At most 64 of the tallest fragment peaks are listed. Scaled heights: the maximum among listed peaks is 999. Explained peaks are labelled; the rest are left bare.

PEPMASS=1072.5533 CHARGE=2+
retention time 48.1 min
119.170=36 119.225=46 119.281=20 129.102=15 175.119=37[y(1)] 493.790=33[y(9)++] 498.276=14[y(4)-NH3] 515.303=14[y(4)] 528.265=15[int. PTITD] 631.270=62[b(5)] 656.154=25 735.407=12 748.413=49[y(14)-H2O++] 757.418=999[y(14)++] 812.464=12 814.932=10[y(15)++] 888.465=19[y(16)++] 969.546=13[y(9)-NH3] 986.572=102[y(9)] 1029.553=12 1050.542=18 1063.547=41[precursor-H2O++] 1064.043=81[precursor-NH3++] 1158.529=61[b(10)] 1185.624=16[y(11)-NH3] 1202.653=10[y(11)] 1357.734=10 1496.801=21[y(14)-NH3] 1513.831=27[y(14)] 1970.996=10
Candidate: (-17.03)-QKEFDPTITDASLSLPSRR
Probability: 0.90
Modified residues: cyclisation to pyroglutamate on the N-terminus
Formula: C93H150N26O32
Explained intensity: 88%
Backbone bonds with an ion: 7 of 18
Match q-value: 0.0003
From protein: Caldesmon (CALD1, Q05682)
Measured neutral mass: 2143.092 Da

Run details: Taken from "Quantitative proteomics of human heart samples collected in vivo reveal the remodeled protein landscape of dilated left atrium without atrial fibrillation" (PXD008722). Taxon: Homo sapiens. Conditions of this sample: material: right atrium biopsy; clinical group: mitral valve regurgitation; fraction: 3. Digestion: trypsin. Fragmentation was carried out by HCD, with Q Exactive as the instrument.